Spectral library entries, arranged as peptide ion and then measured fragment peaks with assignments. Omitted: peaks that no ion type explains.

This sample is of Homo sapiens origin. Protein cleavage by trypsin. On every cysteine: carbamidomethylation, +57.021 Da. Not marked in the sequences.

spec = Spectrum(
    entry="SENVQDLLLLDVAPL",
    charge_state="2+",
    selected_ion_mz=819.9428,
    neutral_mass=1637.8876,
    peaks=[
    (229.150,100,"y2"),
    (300.189,31,"y3"),
    (342.199,25,"internal DLL"),
    (399.220,16,"internal LDVA"),
    (430.189,30,"b4"),
    (627.363,18,"y6"),
    (740.449,18,"y7"),
    (768.336,15,"b7-H2O"),
    (769.346,35,"b7-NH3"),
    (786.361,21,"b7"),
    (881.426,16,"b8-H2O"),
    (882.417,40,"b8-NH3"),
    (899.443,67,"b8"),
    (995.496,19,"b9-NH3"),
    (1012.527,37,"b9"),
    (1125.607,38,"b10"),
    (1240.641,17,"b11")
]
)
Conf.: 99%